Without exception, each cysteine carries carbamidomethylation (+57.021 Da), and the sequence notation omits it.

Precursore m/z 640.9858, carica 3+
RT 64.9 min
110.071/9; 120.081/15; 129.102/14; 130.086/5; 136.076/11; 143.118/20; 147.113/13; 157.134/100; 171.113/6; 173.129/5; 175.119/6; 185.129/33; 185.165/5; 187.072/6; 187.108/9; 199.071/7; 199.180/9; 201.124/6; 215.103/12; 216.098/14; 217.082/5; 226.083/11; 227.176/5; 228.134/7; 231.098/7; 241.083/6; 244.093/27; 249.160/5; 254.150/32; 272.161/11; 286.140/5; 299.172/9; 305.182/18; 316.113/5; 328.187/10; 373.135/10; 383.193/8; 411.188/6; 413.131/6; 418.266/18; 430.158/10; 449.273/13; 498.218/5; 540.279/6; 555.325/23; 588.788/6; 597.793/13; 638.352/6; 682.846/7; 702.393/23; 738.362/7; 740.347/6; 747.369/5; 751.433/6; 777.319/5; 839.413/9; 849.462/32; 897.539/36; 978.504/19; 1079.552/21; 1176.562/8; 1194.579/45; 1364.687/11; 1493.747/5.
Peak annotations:
y1 +K	147.113
y3 +GT	305.182
y4 +L	418.266
y5 +H	555.325
y6 +F	702.393
y7 +F	849.462
y8 +E	978.504
y9 +T	1079.552
y9++	540.279
y10 +D	1194.579
y10++	597.793
y12 +GI	1364.687
y12++	682.846
y13++ +E	747.369
b2 +AL	185.129
b3 +N	299.172
y1-H2O	129.102
y1-NH3	130.086
y4-NH3++	201.124
y10-H2O	1176.562
y10-H2O++	588.788
y13-H2O++	738.362
b4-NH3	411.188
a2	157.134
internal-GI-CO	143.118
internal-GI	171.113
internal-EG	187.072
internal-DT-H2O	199.071
internal-NE-CO	216.098
internal-DT	217.082
internal-NE-H2O	226.083
internal-LN	228.134
internal-TE	231.098
internal-NE	244.093
internal-LGT-H2O	254.150
internal-LGT	272.161
internal-GID	286.140
internal-EEG	316.113
internal-NEE	373.135
internal-NEEG	430.158
immonium H	110.071
immonium F	120.081
Sequence: ALNEEGIDTEFFHLGTK - very strong, 99%
Chemical formula: C86H129N21O29 | Monoisotopic mass: 1919.9265 Da | Precursor mass error: +4.7 ppm | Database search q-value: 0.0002

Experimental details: The protease here was trypsin. Acquisition: HCD on Orbitrap Exploris 480.